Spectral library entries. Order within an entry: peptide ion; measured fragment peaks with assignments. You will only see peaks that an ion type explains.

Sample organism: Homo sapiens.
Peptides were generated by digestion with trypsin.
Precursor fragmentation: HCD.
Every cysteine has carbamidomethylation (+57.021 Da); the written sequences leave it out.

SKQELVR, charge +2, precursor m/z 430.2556
<pre>
158.09 (3) y(1)-NH3
175.12 (21) y(1)
198.13 (12) b(2)-H2O
199.11 (5) b(2)-NH3
216.14 (25) b(2)
240.10 (2) internal-QE-H2O
257.16 (4) y(2)-NH3
258.11 (3) internal-QE
274.19 (6) y(2)
313.69 (4) y(5)-H2O^2
326.18 (3) b(3)-H2O
344.20 (6) b(3)
353.18 (3) internal-QEL-H2O
370.25 (2) y(3)-NH3
371.20 (4) internal-QEL
378.23 (2) y(6)-NH3^2
386.74 (3) y(6)^2
387.27 (19) y(3)
421.74 (2) precursor-NH3^2
470.26 (1) internal-QELV
498.31 (4) y(4)-H2O
516.32 (38) y(4)
626.37 (19) y(5)-H2O
627.35 (28) y(5)-NH3
644.38 (100) y(5)
</pre>
Probability: 0.99

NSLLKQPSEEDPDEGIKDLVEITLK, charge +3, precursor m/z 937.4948
<pre>
129.10 (61) y(1)-H2O
130.09 (11) y(1)-NH3
147.11 (25) y(1)
201.12 (9) internal-SL
202.08 (26) b(2)
213.09 (3) internal-DP
217.08 (5) internal-SE
242.19 (26) y(2)-H2O
260.20 (19) y(2)
287.17 (23) a(3)
297.16 (17) b(3)-H2O
298.14 (7) b(3)-NH3
315.17 (100) b(3)
342.13 (7) internal-EDP
361.25 (28) y(3)
370.25 (8) internal-LKQ
399.15 (4) internal-PDEG
428.25 (40) b(4)
474.33 (22) y(4)
483.33 (3) internal-LLKQ
529.83 (13) y(9)^2
556.35 (8) b(5)
558.20 (32) internal-PSEED
603.37 (11) y(5)
614.87 (6) y(11)^2
666.40 (24) b(6)-H2O
667.38 (22) b(6)-NH3
670.40 (8) y(12)-H2O^2
679.40 (23) y(12)^2
684.40 (69) b(6)
776.43 (7) y(14)-H2O^2
785.44 (88) y(14)^2
815.52 (7) y(7)
842.95 (8) y(15)^2
930.56 (18) y(8)
931.83 (13) precursor-NH3^3
998.48 (7) b(18)^2
1015.50 (4) y(18)^2
1055.01 (11) b(19)^2
1055.53 (12) y(19)-NH3^2
1058.64 (14) y(9)
1064.04 (89) y(19)^2
1119.07 (18) y(20)-H2O^2
1119.56 (42) y(20)-NH3^2
1169.07 (4) b(21)^2
1169.57 (9) b(21)^2 iso1
1192.13 (13) y(21)^2
1228.74 (8) y(11)
1241.60 (30) b(11)
1248.65 (10) y(22)^2
1569.88 (23) y(14)
</pre>
Probability: 0.99